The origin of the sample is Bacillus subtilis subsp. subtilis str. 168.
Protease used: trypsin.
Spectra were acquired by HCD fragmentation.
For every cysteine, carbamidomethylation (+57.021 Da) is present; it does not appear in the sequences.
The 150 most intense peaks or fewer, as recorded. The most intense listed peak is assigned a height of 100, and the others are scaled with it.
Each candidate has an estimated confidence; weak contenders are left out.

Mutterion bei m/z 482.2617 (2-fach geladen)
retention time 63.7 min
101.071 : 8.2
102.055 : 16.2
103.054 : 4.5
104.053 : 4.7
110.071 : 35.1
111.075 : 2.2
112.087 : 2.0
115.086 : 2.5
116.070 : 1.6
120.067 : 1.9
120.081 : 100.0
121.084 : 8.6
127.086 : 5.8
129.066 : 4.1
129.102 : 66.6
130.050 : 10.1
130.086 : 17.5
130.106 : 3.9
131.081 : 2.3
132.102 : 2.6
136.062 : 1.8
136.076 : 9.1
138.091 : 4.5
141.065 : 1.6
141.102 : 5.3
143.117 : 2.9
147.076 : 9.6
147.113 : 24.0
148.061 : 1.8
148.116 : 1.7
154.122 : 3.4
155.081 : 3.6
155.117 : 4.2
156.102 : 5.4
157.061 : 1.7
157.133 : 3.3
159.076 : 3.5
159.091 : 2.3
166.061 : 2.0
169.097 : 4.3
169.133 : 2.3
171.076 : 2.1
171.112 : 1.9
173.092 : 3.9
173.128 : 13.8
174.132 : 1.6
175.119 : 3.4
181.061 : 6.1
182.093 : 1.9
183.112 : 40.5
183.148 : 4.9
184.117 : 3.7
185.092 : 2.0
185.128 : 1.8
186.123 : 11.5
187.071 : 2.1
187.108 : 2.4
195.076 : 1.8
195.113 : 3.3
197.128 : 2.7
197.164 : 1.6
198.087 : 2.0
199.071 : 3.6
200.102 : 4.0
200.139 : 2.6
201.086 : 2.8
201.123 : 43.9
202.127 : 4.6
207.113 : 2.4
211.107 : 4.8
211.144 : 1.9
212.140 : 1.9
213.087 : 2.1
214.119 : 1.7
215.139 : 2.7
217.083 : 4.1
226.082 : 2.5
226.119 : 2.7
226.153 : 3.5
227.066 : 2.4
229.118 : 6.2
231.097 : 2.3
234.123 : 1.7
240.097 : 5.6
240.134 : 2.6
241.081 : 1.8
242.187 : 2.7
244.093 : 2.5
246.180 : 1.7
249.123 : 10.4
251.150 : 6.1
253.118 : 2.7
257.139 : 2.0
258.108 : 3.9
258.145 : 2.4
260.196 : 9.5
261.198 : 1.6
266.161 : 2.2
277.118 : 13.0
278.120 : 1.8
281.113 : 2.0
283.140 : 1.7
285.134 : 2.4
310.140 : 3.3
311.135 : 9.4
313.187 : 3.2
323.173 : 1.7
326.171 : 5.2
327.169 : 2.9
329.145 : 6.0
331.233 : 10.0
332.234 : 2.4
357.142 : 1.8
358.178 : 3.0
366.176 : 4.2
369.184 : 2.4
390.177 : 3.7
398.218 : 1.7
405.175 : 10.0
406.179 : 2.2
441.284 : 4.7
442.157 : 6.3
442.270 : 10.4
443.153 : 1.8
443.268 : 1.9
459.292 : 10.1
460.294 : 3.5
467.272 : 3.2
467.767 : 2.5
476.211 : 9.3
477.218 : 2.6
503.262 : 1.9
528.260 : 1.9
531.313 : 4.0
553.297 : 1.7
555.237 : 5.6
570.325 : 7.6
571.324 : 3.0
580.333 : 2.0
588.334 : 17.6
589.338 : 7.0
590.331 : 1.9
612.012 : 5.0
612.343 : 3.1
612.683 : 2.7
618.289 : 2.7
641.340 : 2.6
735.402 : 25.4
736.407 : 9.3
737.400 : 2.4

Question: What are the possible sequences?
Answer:
* EVFEQALK - 99%

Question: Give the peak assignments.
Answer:
* 120.081 = F immonium
* 129.102 = y1-H2O
* 201.123 = a2
* 735.402 = y6
* 147.113 = y1
* 588.334 = y5
* 130.086 = y1-NH3
* 102.055 = a1
* 442.270 = y4-NH3
* 459.292 = y4
* 331.233 = y3
* 405.175 = FEQ internal
* 260.196 = y2
* 311.135 = EQA-H2O internal
* 736.407 = y6 iso1
* 476.211 = FEQA internal
* 121.084 = F immonium iso1
* 101.071 = Q immonium
* 570.325 = y5-H2O
* 589.338 = y5 iso1
* 229.118 = b2
* 329.145 = EQA internal
* 211.107 = b2-H2O
* 441.284 = y4-H2O
* 202.127 = a2 iso1
* 130.106 = y1-H2O iso1
* 460.294 = y4 iso1
* 313.187 = QAL internal
* 571.324 = y5-H2O iso1
* 358.178 = b3-H2O
* 242.187 = y2-H2O
* 477.218 = FEQA internal iso1
* 332.234 = y3 iso1
* 406.179 = FEQ internal iso1
* 148.116 = y1 iso1
* 261.198 = y2 iso1

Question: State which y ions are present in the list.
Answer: y1, y2, y3, y4, y5 and y6.